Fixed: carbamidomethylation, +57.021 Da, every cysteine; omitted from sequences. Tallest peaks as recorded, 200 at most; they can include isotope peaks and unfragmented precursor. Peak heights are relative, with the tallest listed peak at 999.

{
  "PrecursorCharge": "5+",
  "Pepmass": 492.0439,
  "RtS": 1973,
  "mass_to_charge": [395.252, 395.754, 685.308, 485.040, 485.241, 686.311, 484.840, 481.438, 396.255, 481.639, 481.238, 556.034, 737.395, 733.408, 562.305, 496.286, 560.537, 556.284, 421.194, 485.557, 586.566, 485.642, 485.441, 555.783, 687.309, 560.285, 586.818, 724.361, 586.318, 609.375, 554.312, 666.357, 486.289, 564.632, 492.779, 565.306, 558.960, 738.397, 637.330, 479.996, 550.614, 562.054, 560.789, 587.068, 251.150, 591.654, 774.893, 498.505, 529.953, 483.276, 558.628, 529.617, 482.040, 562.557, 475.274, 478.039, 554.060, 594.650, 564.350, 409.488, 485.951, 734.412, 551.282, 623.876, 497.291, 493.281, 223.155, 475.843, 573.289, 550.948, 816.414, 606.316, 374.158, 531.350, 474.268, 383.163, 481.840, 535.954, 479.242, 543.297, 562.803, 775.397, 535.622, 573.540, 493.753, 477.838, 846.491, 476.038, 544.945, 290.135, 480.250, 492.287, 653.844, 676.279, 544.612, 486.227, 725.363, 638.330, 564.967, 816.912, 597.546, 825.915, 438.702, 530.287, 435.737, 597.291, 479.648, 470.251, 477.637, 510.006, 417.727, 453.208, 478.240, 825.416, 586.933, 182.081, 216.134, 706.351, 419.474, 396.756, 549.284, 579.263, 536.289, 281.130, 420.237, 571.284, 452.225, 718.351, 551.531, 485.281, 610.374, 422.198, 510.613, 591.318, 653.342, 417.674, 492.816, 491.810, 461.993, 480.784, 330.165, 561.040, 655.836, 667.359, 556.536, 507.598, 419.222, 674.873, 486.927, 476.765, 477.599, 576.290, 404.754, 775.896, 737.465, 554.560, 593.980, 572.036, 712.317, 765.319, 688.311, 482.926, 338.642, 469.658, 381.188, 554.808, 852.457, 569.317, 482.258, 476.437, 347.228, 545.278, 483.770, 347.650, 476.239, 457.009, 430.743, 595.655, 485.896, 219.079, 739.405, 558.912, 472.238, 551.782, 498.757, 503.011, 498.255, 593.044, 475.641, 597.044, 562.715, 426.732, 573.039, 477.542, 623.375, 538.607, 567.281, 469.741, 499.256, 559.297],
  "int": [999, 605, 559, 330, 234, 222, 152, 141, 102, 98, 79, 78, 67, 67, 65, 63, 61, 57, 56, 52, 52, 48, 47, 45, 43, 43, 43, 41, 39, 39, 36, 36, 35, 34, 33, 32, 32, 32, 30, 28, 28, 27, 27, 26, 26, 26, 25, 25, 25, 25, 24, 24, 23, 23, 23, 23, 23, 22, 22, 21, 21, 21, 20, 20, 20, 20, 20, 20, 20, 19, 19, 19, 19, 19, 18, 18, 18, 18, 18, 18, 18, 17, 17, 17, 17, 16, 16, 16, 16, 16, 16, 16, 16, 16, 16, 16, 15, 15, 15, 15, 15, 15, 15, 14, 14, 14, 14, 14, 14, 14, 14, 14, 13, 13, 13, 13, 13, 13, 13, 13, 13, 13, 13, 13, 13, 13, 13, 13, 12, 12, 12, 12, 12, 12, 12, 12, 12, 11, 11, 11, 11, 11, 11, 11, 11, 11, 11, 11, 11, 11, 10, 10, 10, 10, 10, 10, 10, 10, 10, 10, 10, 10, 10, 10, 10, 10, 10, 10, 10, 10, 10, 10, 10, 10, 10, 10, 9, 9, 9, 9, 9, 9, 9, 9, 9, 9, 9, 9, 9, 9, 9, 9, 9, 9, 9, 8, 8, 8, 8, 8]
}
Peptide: AM[Oxidation]TRDSSSGGSIRLITLDGTGAHH
Conf.: 80%
Other possibilities: another sequence or form, probability 20%
Peak labels:
* 737.395 = y14-17(2+)
* 421.194 = y4
* 564.632 = y17(3+)
* 637.330 = y12-17(2+)
* 550.614 = b16(3+)
* 774.893 = b15(2+)
* 478.039 = y23(5+) isotope
* 551.282 = b16(3+) 2nd isotope
* 550.948 = b16(3+) isotope
* 816.414 = b16-18(2+)
* 374.158 = b7-18(2+)
* 383.163 = b7(2+)
* 535.954 = y16(3+) isotope
* 479.242 = precursor-64(5+)
* 775.397 = b15(2+) isotope
* 535.622 = y16(3+)
* 477.838 = y23(5+)
* 290.135 = y6(2+)
* 676.279 = y7-18
* 564.967 = y17(3+) isotope
* 816.912 = b16-18(2+) isotope
* 825.915 = b16(2+) isotope
* 478.240 = y23(5+) 2nd isotope
* 825.416 = b16(2+)
* 579.263 = y6
* 536.289 = y16(3+) 2nd isotope
* 281.130 = y6-18(2+)
* 718.351 = b14(2+)
* 422.198 = y4 isotope
* 417.674 = b8-18(2+)
* 775.896 = b15(2+) 2nd isotope
* 765.319 = b7
* 338.642 = y7-18(2+)
* 347.650 = y7(2+)
* 219.079 = b2

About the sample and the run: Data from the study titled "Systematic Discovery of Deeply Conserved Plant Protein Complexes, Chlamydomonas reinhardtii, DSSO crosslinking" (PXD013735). organism=Chlamydomonas reinhardtii. Co-fractionation and crosslinking mass spectrometry to discover conserved protein complexes in Chlamydomonas reinhardtii. A native cell extract was separated by size exclusion chromatography. Each fraction was crosslinked with DSSO and digested with trypsin or chymotrypsin, and each digest was run twice. Conditions of this sample: run type: fraction series; strain: UTEX 90; material: whole-cell native extract; treatment: DSSO crosslinking (0.5 mM, 1 hour); extract: size exclusion chromatography fraction of native extract; fraction: SEC fraction 16. Enzymatic digestion was performed using chymotrypsin. Instrument: Orbitrap Fusion Lumos; fragmentation: CID.